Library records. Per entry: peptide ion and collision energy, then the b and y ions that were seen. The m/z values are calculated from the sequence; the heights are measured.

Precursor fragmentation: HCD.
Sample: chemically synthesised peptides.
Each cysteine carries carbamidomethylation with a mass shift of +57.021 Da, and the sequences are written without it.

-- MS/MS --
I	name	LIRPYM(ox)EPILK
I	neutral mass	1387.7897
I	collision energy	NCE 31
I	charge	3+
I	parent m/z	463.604
m/z (Th),abundance,ion
147.113,100,y1
187.144,7,y3++
227.175,14,b2
235.670,4,y4++
260.197,30,y2
373.281,4,y3
395.718,3,b6++
470.334,9,y4
480.329,4,b4
581.818,26,y9++
638.360,28,y10++
643.393,18,b5
790.428,12,b6
1006.528,2,y8
1016.523,9,b8
1129.607,3,b9

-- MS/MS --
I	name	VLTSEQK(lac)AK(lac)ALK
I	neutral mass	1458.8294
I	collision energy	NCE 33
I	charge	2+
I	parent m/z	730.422
m/z (Th),abundance,ion
147.113,34,y1
213.160,72,b2
260.197,18,y2
314.207,17,b3
331.234,39,y3
465.785,8,y7++
531.350,36,y4
565.309,3,b9++
573.822,4,y9++
602.387,53,y5
624.346,5,y10++
658.341,3,b6
680.888,3,y11++
802.503,38,y6
858.457,3,b7
930.562,45,y7
1059.604,43,y8
1129.610,6,b9
1146.636,71,y9
1247.684,100,y10
1360.768,4,y11

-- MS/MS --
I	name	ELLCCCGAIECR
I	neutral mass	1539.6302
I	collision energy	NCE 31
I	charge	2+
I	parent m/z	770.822
m/z (Th),abundance,ion
175.119,100,y1
243.134,56,b2
335.150,29,y2
464.192,34,y3
513.202,6,y8++
577.276,21,y4
593.217,21,y9++
648.313,10,y5
676.279,5,b5
705.335,36,y6
865.365,22,y7
1025.396,34,y8
1077.453,3,b9
1185.427,31,y9
1298.511,13,y10
1411.595,8,y11

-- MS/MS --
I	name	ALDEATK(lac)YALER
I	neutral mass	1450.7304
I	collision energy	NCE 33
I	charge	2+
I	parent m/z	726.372
m/z (Th),abundance,ion
175.119,47,y1
185.128,40,b2
300.155,38,b3
304.162,18,y2
401.203,6,b7++
417.246,24,y3
426.235,2,y6++
429.198,9,b4
476.759,4,y7++
488.283,35,y4
500.235,5,b5
634.312,4,y10++
651.346,76,y5
851.462,52,y6
952.510,100,y7
1023.547,80,y8
1152.589,36,y9
1267.616,78,y10
1277.626,4,b11

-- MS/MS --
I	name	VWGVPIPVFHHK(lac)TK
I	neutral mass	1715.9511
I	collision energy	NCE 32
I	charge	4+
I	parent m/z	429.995
m/z (Th),abundance,ion
147.113,11,y1
248.160,4,y2
286.155,12,b2
293.171,3,y4++
343.176,31,b3
355.866,15,y8+++
361.701,4,y5++
425.912,1,y10+++
435.235,15,y6++
442.245,34,b4
448.277,8,y3
484.769,11,y7++
524.289,9,b13+++
533.296,100,y8++
539.298,17,b5
585.336,15,y4
589.838,1,y9++
635.348,1,b11++
638.364,2,y10++
652.382,3,b6
722.394,9,y5
735.406,1,b12++
869.463,13,y6
968.531,3,y7
1065.584,1,y8